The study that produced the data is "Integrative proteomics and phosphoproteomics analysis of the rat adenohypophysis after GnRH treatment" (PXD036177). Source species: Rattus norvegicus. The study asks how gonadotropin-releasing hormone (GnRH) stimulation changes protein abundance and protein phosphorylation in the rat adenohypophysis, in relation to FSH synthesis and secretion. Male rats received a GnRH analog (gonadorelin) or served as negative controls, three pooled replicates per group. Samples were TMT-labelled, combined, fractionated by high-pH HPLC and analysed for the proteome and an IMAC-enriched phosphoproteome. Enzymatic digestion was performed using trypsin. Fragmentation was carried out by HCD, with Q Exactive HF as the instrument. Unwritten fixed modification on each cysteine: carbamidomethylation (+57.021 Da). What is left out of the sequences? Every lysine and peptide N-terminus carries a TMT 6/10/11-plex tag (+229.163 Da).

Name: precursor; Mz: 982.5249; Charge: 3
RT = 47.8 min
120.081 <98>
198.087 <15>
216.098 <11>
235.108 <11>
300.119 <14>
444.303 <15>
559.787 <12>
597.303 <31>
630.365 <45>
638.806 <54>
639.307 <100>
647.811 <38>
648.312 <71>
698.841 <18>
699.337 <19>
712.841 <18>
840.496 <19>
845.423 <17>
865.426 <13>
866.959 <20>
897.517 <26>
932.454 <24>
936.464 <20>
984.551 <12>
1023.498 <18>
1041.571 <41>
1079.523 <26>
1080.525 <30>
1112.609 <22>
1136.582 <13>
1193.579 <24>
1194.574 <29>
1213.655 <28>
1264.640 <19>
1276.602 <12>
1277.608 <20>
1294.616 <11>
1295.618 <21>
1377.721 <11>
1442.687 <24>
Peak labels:
- 630.365: y6+
- 840.496: y8+
- 897.517: y9+
- 984.551: y10+
- 1041.571: y11+
- 1112.609: y12+
- 1213.655: y13+
- 865.426: b5+
- 936.464: b6+
- 1023.498: b7+
- 1136.582: b8+
- 1264.640: b10+
- 1377.721: b11+
- 198.087: internal-AGS-H2O
- 216.098: internal-AGS
Rank 1: NYTQEASLGALQNLTAGSGPIPTSVAR
Match probability: 99%
Modifications: only the fixed ones; Formula: C124[13C]4H210N35[15N]O43; Monoisotopic mass: 2944.5457 Da; Precursor mass error: +2.4 ppm; Share of listed intensity explained: 29%; Bond coverage: 13 of 26; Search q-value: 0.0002; Taxon: Rattus norvegicus; Measured neutral mass: 2944.553 Da